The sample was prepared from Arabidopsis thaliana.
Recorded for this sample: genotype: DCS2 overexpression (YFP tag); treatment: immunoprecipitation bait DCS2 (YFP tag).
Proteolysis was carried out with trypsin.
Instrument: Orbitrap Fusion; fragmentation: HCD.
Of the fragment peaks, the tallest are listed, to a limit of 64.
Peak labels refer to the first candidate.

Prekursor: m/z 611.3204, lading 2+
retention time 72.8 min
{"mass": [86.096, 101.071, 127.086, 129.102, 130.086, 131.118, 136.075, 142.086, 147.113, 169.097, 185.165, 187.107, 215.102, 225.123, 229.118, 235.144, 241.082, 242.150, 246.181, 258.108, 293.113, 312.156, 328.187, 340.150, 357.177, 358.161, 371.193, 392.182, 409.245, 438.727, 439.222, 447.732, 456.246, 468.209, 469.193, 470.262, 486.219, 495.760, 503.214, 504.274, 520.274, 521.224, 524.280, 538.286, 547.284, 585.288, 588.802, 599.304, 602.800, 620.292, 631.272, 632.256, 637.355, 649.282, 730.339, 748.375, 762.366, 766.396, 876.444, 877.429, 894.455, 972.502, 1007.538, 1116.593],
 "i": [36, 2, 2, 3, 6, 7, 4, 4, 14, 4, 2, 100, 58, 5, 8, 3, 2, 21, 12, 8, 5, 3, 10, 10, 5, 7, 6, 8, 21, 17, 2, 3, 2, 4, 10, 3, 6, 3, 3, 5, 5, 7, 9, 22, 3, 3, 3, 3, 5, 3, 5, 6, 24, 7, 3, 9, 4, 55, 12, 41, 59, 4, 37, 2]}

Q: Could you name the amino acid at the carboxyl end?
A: That is lysine (K).

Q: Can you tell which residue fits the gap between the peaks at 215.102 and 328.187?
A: The gap is 113.085, which matches leucine or isoleucine (L/I), residue mass 113.084.

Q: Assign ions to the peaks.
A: 187.107: a2, 894.455: y7, 215.102: b2, 766.396: y6, 877.429: y7-NH3, 1007.538: y8, 86.096: L/I immonium, 637.355: y5, 538.286: y4, 409.245: y3, 242.150: IQ internal, 438.727: y7-H2O++, 147.113: y1, 876.444: y7-H2O, 246.181: y2, 328.187: b3, 340.150: EVE-H2O internal, 392.182: VEY internal, 229.118: EV internal, 258.108: QE internal, 358.161: EVE internal, 521.224: EVEY internal, 130.086: y1-NH3, 486.219: QEVE internal, 371.193: IQE internal, 357.177: QEV internal, 504.274: y8++, 520.274: y4-H2O, 293.113: EY internal, 136.075: Y immonium, 585.288: b5, 129.102: y1-H2O, 447.732: y7++, 495.760: y8-NH3++, 470.262: VIQE internal, 101.071: Q immonium, 456.246: b4, 439.222: b4-NH3

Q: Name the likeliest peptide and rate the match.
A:
#1 DVIQEVEYVK 0.99

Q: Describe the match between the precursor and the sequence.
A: With a calculated m/z of 611.3217, the error comes to -2.1 ppm.

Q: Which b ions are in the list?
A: b2, b3, b4 and b5.

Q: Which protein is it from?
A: Putative DEAD-box ATP-dependent RNA helicase 43 (RH43, Q9SZB4), residues 323 to 332 (other genes whose proteins hold it: 6).